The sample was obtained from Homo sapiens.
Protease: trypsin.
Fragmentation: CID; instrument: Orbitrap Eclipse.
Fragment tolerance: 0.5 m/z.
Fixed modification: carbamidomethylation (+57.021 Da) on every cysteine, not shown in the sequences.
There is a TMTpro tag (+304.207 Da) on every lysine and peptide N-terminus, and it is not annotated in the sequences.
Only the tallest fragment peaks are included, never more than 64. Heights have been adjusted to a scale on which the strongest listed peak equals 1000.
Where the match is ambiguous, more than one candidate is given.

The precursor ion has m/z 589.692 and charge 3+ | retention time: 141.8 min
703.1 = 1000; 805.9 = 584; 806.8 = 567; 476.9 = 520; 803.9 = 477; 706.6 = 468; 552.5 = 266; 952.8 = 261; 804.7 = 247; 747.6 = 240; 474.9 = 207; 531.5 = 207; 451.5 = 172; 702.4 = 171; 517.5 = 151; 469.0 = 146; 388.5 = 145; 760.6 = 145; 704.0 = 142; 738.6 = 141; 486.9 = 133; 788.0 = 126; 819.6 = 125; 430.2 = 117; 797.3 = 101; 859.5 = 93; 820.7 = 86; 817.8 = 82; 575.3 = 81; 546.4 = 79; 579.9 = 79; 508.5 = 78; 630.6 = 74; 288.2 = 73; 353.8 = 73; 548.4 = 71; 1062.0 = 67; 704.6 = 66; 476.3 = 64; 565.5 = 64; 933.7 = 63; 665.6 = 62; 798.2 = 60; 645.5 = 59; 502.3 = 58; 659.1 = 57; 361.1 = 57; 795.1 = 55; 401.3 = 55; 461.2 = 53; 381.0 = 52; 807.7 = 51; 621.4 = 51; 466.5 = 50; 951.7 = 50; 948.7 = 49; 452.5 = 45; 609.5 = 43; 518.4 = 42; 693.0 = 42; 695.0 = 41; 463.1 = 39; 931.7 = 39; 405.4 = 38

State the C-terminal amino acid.
Residue: arginine (R).

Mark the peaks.
353.8 y6++, 361.1 y3, 461.2 b1, 474.9 b5++, 508.5 y4, 531.5 b6++, 579.9 b7++, 609.5 y5, 706.6 y6, 738.6 b10-H2O++, 747.6 b10++, 788.0 b11-H2O++, 797.3 b11++, 819.6 y7, 933.7 y8, 948.7 b5

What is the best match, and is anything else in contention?
- RFILNLPTFSVR 0.99

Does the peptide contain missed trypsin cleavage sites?
Missed cleavages: 1; C-terminal to R1.